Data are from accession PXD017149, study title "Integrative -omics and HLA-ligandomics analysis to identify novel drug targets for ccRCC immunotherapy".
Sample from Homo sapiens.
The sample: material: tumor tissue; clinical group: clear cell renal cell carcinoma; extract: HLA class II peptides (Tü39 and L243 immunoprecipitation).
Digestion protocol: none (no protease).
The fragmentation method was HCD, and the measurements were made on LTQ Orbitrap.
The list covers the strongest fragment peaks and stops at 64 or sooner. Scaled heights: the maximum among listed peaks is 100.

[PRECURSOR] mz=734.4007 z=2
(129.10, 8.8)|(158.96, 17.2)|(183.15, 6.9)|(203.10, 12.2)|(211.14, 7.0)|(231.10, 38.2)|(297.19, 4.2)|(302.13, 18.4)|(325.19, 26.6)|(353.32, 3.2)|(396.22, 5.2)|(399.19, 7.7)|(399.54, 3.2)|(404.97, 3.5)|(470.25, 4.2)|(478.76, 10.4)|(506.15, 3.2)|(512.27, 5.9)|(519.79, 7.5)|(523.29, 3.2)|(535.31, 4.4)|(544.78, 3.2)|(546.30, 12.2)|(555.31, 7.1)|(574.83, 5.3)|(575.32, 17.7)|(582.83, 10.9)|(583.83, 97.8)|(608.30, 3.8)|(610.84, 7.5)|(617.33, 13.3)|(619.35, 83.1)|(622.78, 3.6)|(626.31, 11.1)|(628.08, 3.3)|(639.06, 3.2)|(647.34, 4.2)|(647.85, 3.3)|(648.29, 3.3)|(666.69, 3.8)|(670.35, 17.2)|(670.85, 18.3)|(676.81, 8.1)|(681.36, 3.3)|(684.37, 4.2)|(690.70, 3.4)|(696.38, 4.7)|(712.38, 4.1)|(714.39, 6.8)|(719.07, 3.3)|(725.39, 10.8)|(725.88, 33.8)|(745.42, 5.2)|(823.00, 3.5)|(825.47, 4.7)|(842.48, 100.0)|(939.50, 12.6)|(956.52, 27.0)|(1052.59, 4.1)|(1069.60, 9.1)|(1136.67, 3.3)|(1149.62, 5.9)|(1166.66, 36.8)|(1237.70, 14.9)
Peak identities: 129.10 y1-18, 183.15 int(PL-28), 203.10 a2, 211.14 int(PL), 231.10 b2, 297.19 int(PKA), 302.13 b3, 325.19 int(PLN), 396.22 int(APLN), 399.19 b4, 470.25 y8-17^2, 478.76 y8^2, 512.27 b5, 535.31 y9^2, 546.30 y4, 574.83 y10-18^2, 575.32 y10-17^2, 583.83 y10^2, 608.30 b6-18, 610.84 y11-17^2, 617.33 y5, 619.35 y11^2, 626.31 b6, 696.38 int(PKANRE), 725.39 precursor-18^2, 725.88 precursor-17^2, 745.42 y6, 842.48 y7, 939.50 y8-17, 956.52 y8, 1069.60 y9, 1149.62 y10-17, 1166.66 y10, 1237.70 y11
Top candidate: TEAPLNPKANREK
Assignment confidence: confident
Close rivals: none in contention
Modified residues: none | Calculated monoisotopic mass: 1466.7841 Da | Precursor mass error: +1.8 ppm | Matched intensity: 80% | Backbone bonds with an ion: 8 of 12 | Precursor neutral mass: 1466.787 Da